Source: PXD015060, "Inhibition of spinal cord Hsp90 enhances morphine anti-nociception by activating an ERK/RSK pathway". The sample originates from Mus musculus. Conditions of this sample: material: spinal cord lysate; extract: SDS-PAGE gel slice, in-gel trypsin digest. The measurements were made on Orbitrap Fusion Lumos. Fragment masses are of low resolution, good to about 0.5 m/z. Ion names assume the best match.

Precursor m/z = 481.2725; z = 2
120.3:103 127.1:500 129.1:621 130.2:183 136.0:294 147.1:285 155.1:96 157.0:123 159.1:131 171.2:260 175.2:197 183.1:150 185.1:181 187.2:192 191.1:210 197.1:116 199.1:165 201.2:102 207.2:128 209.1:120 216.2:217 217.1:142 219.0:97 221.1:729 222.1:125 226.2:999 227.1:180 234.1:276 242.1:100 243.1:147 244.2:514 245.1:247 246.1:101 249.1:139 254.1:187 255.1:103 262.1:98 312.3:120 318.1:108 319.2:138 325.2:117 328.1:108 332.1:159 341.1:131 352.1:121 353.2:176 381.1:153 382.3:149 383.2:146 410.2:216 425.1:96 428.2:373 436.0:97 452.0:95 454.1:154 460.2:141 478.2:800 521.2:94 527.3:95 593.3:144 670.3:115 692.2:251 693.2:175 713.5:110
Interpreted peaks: 147.1 (y1 +K); 234.1 (y2 +S); 381.1 (y3 +F); 478.2 (y4 +P); 593.3 (y5 +D); 692.2 (y6 +V); 129.1 (y1-H2O); 242.1 (a2); 341.1 (a3)
Rank 1: K[+42.0106]VVDPFSK
Certainty: more likely than not
Close rivals: [+42.0106]-KVVDPFSK (less likely)